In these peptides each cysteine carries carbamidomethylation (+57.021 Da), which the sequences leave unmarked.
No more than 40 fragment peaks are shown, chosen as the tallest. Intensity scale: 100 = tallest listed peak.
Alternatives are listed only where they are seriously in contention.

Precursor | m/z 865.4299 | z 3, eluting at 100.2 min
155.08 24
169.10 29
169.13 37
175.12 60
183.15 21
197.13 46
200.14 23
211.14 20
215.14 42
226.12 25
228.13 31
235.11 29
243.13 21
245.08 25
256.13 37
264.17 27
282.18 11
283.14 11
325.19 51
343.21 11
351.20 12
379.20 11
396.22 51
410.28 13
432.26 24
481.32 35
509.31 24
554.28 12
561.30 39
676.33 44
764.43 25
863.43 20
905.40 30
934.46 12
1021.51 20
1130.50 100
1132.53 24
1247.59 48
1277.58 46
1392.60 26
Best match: APLNIPGTPVLEDFPQNDDEKER
Confidence: high
Formula: C113H176N30O40; Precursor error: +0.7 ppm; Intensity explained: 83%; Protein: Condensin complex subunit 2 (NCAPH, Q15003); Residues: 42-64; Taxon: Homo sapiens; Precursor neutral mass: 2593.268 Da; Residues whose order the peaks leave open: A1-P2, P6-T8, P9-E12, P15-Q16, N17-D18, K21-E22
Interpreted peaks: 155.08 int. PG | 169.10 b2 | 169.13 int. PV-CO | 175.12 y1 | 183.15 int. PL-CO | 197.13 int. PV | 200.14 int. LN-CO | 211.14 int. PL | 215.14 int. LE-CO | 226.12 int. PQ | 228.13 int. LN | 243.13 int. LE | 245.08 int. ED | 256.13 int. PGT | 264.17 b3-H2O | 282.18 b3 | 325.19 int. PLN | 379.20 b4-NH3 | 396.22 b4 | 432.26 y3 | 481.32 a5 | 509.31 b5 | 554.28 int. PVLED | 561.30 y4 | 676.33 y5 | 764.43 b8 | 905.40 y7 | 1130.50 y9 | 1277.58 y10 | 1392.60 y11

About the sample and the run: Biological source: Homo sapiens. Recorded for this sample: strain: HEK-293; material: cells. The proteins had been digested by trypsin. The fragmentation method was HCD.